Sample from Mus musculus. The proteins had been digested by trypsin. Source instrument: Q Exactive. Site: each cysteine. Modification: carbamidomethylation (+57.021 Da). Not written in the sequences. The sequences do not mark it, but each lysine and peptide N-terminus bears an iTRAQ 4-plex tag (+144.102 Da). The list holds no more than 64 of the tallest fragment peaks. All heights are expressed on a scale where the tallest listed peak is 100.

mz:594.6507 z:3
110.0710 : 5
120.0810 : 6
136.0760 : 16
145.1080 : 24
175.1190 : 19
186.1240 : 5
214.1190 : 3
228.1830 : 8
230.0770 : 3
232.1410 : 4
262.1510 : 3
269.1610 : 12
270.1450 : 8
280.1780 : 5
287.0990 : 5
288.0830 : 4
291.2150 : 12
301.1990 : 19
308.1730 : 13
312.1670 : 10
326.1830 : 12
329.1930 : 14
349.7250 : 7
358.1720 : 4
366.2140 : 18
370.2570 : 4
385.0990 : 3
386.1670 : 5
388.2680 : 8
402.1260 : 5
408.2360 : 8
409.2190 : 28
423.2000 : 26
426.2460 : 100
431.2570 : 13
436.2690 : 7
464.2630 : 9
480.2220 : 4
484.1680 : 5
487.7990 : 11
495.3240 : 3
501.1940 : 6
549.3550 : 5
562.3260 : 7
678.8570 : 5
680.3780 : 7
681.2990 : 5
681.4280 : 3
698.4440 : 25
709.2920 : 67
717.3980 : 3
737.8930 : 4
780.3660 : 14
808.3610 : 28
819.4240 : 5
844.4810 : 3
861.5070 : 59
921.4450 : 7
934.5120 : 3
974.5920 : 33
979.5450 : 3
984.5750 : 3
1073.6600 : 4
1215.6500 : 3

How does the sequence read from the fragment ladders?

For the precursor at m/z 594.6507 in charge state 3+, the neutral mass is 1780.930 Da.

Beginning at water plus a proton (19.018), read the y ions from the C-terminus:
y1 175.1190: +156.1012 = R
y2 232.1410: +57.0220 = G
y3 329.1930: +97.0520 = P
y4 426.2460: +97.0530 = P
y5 698.4440: +272.1980 = K(+144.10)
y6 861.5070: +163.0630 = Y
y7 974.5920: +113.0850 = L/I
y8 1073.6600: +99.0680 = V
Last y ion to whole peptide (MH+): 708.28 = a stretch that the mass alone does not identify

The b-ion series, read from the N-terminus, with a start of 1.007 (one proton):
b1 308.1730: +307.1657 = Y with the terminal +144.10
b2 423.2000: +115.0270 = perhaps D
b3 480.2220: +57.0220 = G
b5 709.2920: +229.0700 = possibly D + N (order not shown)
b6 808.3610: +99.0690 = V
b7 921.4450: +113.0840 = L/I

These steps get as far as Y[gap 115.0270]G[gap 229.0700]VLYKPPGR, leaving the gaps open. Mass does not tell L from I, so L stands for either.

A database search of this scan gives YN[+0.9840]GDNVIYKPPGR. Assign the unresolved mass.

N[+0.9840] accounts for the 115.0270 gap (calc. 115.027).
DN accounts for the 229.0700 gap (calc. 229.070).
Total: 1780.935 Da calculated, 1780.930 Da from the precursor.

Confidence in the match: 99%
Ions assigned:
175.1190: y1
232.1410: y2
329.1930: y3
426.2460: y4
698.4440: y5
349.7250: y5²⁺
861.5070: y6
431.2570: y6²⁺
974.5920: y7
487.7990: y7²⁺
1073.6600: y8
680.3780: y11²⁺
737.8930: y12²⁺
308.1730: b1
423.2000: b2
480.2220: b3
709.2920: b5
808.3610: b6
921.4450: b7
678.8570: b9²⁺
312.1670: y3-NH3
408.2360: y4-H2O
409.2190: y4-NH3
844.4810: y6-NH3
280.1780: a1
681.2990: a5
780.3660: a6
186.1240: NV-CO internal
214.1190: NV internal
230.0770: DN internal
287.0990: GDN internal
288.0830: N[+0.9840]GD internal
370.2570: KP internal
386.1670: GDNV internal
402.1260: N[+0.9840]GDN internal
436.2690: YK internal
549.3550: IYK internal
136.0760: imm(Y)
145.1080: intact tag